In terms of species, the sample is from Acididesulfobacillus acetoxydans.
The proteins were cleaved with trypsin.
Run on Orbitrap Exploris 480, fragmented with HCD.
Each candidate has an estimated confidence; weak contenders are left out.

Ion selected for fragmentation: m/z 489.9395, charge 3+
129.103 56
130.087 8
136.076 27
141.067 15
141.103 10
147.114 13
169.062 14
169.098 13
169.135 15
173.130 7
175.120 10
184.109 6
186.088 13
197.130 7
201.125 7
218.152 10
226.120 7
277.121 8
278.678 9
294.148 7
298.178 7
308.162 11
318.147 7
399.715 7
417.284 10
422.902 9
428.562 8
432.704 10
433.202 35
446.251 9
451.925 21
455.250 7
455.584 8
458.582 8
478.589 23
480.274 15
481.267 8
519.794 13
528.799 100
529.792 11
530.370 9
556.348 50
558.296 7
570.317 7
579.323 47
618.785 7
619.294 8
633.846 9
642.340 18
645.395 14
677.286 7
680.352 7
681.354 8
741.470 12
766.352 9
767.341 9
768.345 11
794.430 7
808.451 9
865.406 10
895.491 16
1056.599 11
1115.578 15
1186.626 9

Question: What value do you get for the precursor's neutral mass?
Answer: 1466.797 Da. Working: subtract the proton mass 1.00728 from the m/z, then multiply by 3.

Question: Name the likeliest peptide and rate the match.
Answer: NPVTPW(diox)GKPALGAK
Reliability: 90%

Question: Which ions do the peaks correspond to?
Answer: 147.11 y1 +K, 218.15 y2 +A, 556.35 y6, 278.68 y6^2, 741.47 y8 +GK, 480.27 y9^2 +W(diox), 1056.60 y10 +P, 528.80 y10^2, 579.32 y11^2 +T, 451.93 y13^3 +PV, 129.10 y1-H2O, 130.09 y1-NH3, 201.13 y2-NH3, 570.32 y11-H2O^2, 294.15 b3-NH3, 766.35 b7-H2O, 767.34 b7-NH3, 184.11 a2, 298.18 internal-PVT